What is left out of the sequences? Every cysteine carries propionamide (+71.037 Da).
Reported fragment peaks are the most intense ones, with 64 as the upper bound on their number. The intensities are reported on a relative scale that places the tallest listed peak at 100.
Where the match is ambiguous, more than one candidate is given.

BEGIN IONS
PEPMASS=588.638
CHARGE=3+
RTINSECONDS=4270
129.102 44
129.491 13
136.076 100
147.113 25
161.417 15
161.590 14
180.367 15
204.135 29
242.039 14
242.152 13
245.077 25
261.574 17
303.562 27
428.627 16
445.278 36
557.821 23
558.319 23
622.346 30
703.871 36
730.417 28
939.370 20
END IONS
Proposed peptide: EDLYEAANKWVAAVGK
Confidence in the match: 0.99
Elemental formula: C80H122N20O25
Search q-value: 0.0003
Species: Bos taurus
Residues the ladder does not order: E1-D2, A6-K9, W10-V11, A12-V14
Interpreted peaks: {"imm. Y": 136.076, "y1-H2O": 129.102, "y13 2+": 703.871, "y5": 445.278, "y12 2+": 622.346, "y2": 204.135, "y7": 730.417, "y1": 147.113, "b2": 245.077, "y11 2+ isotope": 558.319, "y11 2+": 557.821, "internal VAA": 242.152}

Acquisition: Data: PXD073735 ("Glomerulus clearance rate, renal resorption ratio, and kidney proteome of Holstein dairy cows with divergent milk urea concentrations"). The sample was sourced from Bos taurus. Sample conditions: strain: German Holstein; material: kidney cortex and medulla; medium: total mixed ration, 15% crude protein. Protein digestion was performed with trypsin. Spectra were acquired on Q Exactive HF.